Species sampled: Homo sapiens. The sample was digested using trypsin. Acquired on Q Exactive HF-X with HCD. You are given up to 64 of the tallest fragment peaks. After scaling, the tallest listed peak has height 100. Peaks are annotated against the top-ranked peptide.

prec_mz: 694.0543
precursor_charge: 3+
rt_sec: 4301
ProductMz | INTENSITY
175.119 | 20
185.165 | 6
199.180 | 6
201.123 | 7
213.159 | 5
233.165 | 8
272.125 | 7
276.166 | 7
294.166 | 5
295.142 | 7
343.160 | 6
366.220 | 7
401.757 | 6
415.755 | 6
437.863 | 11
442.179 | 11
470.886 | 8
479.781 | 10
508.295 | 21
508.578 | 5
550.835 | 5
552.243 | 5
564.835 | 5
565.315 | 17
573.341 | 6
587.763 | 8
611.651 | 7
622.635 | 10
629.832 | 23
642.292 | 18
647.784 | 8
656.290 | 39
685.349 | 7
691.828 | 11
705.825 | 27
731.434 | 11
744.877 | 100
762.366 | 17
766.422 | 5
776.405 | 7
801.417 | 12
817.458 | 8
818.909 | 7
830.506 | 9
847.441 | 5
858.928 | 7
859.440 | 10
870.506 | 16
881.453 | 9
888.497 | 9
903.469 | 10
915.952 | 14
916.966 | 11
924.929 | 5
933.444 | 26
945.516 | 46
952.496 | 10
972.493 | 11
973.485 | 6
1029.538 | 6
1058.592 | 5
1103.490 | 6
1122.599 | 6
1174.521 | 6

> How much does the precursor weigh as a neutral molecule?
Result 2079.141 Da; calc: (m/z − 1.00728) × 3.

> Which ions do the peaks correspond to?
mz,ion
175.119,y1
766.422,y6
881.453,y7
952.496,y8
1122.599,y10
294.166,b2
731.434,b7
366.220,b7 2+
830.506,b8
415.755,b8 2+
479.781,b9 2+
508.295,b10 2+
564.835,b11 2+
817.458,y7-CH4SO
888.497,y8-CH4SO

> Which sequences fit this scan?
HRPIGIGVQGLADAFILM(+15.99)R (prob. 99%)

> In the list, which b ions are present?
b2, b7, b8, b9, b10 and b11.

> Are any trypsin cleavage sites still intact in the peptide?
None present.